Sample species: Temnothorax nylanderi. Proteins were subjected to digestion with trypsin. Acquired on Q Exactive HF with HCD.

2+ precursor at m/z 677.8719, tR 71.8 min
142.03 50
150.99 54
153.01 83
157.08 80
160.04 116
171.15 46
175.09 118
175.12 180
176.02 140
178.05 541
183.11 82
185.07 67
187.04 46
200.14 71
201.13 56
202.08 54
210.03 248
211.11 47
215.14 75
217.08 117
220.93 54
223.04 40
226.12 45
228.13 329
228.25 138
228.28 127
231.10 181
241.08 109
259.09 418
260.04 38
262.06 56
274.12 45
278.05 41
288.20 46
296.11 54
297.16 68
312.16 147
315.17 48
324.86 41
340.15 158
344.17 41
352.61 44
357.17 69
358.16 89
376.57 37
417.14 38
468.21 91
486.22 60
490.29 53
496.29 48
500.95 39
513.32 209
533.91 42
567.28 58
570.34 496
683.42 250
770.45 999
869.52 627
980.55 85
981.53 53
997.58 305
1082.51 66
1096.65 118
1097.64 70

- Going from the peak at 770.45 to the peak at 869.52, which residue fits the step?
  The two peaks differ by 99.07; this matches valine (V), residue mass 99.07.

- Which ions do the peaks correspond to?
  175.12 (y1); 288.20 (y2); 513.32 (y4); 570.34 (y5); 683.42 (y6); 770.45 (y7); 869.52 (y8); 997.58 (y9); 1096.65 (y10); 259.09 (b2); 358.16 (b3); 486.22 (b4); 496.29 (y4-NH3); 980.55 (y9-NH3); 490.29 (y9-H2O^2+); 241.08 (b2-H2O); 340.15 (b3-H2O); 468.21 (b4-H2O); 567.28 (b5-H2O); 231.10 (a2); 183.11 (internal SL-H2O); 200.14 (internal VQ-CO); 201.13 (internal SL); 226.12 (internal PQ); 228.13 (internal VQ); 297.16 (internal QVS-H2O); 315.17 (internal QVS)

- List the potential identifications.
  EEVQVSLGPQLR (very strong, 99%)

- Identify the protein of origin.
  40S ribosomal protein S14a (LOC112465361, A0A6J1R0X7, Temnothorax curvispinosus), residues 11 to 22 (not unique: other genes encoding it, 1).

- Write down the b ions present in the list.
  b2, b3 and b4.